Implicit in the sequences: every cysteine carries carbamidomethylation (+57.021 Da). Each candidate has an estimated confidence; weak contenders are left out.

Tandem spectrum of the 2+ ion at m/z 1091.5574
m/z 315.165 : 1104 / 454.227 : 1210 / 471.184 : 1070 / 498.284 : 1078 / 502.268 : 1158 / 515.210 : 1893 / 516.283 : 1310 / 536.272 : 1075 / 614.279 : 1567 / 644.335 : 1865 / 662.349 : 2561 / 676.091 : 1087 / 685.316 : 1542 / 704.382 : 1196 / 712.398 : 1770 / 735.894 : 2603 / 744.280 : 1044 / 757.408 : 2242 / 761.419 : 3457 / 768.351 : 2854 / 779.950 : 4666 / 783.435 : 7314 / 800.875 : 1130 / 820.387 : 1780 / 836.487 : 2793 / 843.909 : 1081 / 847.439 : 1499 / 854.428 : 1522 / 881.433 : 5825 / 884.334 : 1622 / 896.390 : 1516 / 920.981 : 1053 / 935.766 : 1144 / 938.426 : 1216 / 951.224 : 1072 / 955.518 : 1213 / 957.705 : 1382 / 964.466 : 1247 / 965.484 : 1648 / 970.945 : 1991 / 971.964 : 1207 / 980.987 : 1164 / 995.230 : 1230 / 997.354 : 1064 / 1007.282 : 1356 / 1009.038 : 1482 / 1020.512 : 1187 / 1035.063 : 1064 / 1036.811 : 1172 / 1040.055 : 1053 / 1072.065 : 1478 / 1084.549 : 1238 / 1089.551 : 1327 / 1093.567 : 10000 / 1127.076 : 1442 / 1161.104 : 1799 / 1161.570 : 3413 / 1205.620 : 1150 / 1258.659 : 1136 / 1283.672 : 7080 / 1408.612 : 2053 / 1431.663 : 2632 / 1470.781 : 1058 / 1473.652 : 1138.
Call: [Gln->pyro-Glu]-QNSTTVATLPTPLNFPEVNR
Assignment confidence: 60%
Neutral mass: 2181.100 Da
Annotated peaks:
m/z 315.165 : 1104 none / 454.227 : 1210 none / 471.184 : 1070 none / 498.284 : 1078 none / 502.268 : 1158 none / 515.210 : 1893 b(5) / 516.283 : 1310 none / 536.272 : 1075 none / 614.279 : 1567 b(6) / 644.335 : 1865 none / 662.349 : 2561 none / 676.091 : 1087 none / 685.316 : 1542 b(7) / 704.382 : 1196 none / 712.398 : 1770 none / 735.894 : 2603 none / 744.280 : 1044 none / 757.408 : 2242 none / 761.419 : 3457 none / 768.351 : 2854 b(8)-H2O / 779.950 : 4666 none / 783.435 : 7314 none / 800.875 : 1130 none / 820.387 : 1780 none / 836.487 : 2793 none / 843.909 : 1081 none / 847.439 : 1499 none / 854.428 : 1522 none / 881.433 : 5825 b(9)-H2O / 884.334 : 1622 none / 896.390 : 1516 none / 920.981 : 1053 none / 935.766 : 1144 none / 938.426 : 1216 none / 951.224 : 1072 none / 955.518 : 1213 none / 957.705 : 1382 none / 964.466 : 1247 none / 965.484 : 1648 none / 970.945 : 1991 none / 971.964 : 1207 none / 980.987 : 1164 none / 995.230 : 1230 none / 997.354 : 1064 none / 1007.282 : 1356 none / 1009.038 : 1482 none / 1020.512 : 1187 none / 1035.063 : 1064 none / 1036.811 : 1172 none / 1040.055 : 1053 none / 1072.065 : 1478 none / 1084.549 : 1238 none / 1089.551 : 1327 none / 1093.567 : 10000 none / 1127.076 : 1442 none / 1161.104 : 1799 none / 1161.570 : 3413 none / 1205.620 : 1150 none / 1258.659 : 1136 none / 1283.672 : 7080 y(11) / 1408.612 : 2053 none / 1431.663 : 2632 none / 1470.781 : 1058 none / 1473.652 : 1138 none.

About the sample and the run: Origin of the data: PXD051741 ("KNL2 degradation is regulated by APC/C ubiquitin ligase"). The sample was taken from Arabidopsis thaliana. Conditions of this sample: extract: IgG bead affinity purification, in-gel tryptic digest. enzyme=trypsin. The peptides were measured on maXis.